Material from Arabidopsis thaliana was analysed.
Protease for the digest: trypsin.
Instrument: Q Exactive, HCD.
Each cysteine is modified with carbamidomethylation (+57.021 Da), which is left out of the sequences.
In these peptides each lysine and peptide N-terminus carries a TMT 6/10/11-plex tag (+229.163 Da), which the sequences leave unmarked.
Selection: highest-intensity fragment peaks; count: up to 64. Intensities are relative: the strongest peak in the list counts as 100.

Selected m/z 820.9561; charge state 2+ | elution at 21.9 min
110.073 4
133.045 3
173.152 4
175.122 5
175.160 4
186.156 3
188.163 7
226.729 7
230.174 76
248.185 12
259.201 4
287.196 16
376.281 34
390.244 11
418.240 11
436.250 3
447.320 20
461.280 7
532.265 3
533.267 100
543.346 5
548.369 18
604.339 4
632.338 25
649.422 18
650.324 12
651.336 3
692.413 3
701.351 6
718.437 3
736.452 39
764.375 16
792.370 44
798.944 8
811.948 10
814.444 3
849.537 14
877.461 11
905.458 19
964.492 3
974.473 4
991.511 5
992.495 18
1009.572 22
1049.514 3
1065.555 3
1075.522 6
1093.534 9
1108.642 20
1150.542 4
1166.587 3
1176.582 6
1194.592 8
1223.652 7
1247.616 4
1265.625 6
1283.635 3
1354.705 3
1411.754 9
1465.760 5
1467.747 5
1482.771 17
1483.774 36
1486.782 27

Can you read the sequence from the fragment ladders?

At charge 2+, a precursor m/z of 820.9561 gives a neutral mass of 1639.898 Da.

y series from the C-terminal end, starting value H2O + H+ (19.018):
y1 376.281: +357.263 = K(+229.16)
y2 447.320: +71.039 = A
y3 548.369: +101.049 = T
y4 649.422: +101.053 = T
y5 736.452: +87.030 = S
y6 849.537: +113.085 = L/I
y7 1009.572: +160.035 = C(+57.02)
y8 1108.642: +99.070 = V
y10 1354.705: +246.063 = a gap that fits D + M (order open)
MH+ - last y ion: 286.20 = G with the terminal +229.16

Stepping through the b ions from the N-terminus, beginning from a proton (1.007):
b1 287.196: +286.189 = G with the terminal +229.16
b2 418.240: +131.044 = M
b3 533.267: +115.027 = D
b4 632.338: +99.071 = V
b5 792.370: +160.032 = C(+57.02)
b6 905.458: +113.088 = L/I
b7 992.495: +87.037 = S
b8 1093.534: +101.039 = T
b9 1194.592: +101.058 = T
b10 1265.625: +71.033 = A
MH+ - H2O - last b ion: 357.27 = K(+229.16)

The matched peptide is GMDVCISTTAK, calculated mass 1639.868 Da. The masses do not tell L from I, so that choice is not read from the ladders.

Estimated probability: 99%
Identified fragments:
mz,ion
533.267,b3
230.174,whole tag
792.370,b5
736.452,y5
376.281,y1
632.338,b4
1009.572,y7
1108.642,y8
447.320,y2
905.458,b6
649.422,y4
992.495,b7
548.369,y3
764.375,a5
287.196,b1
849.537,y6
418.240,b2
877.461,a6
390.244,a2
811.948,p-18(2+)
1093.534,b8
1194.592,b9
1176.582,b9-18
1075.522,b8-18
1265.625,b10
604.339,a4
974.473,b7-18
259.201,a1
1247.616,b10-18
1354.705,y10
1166.587,a9
133.045,immonium C(cam)
1065.555,a8
964.492,a7
718.437,y5-18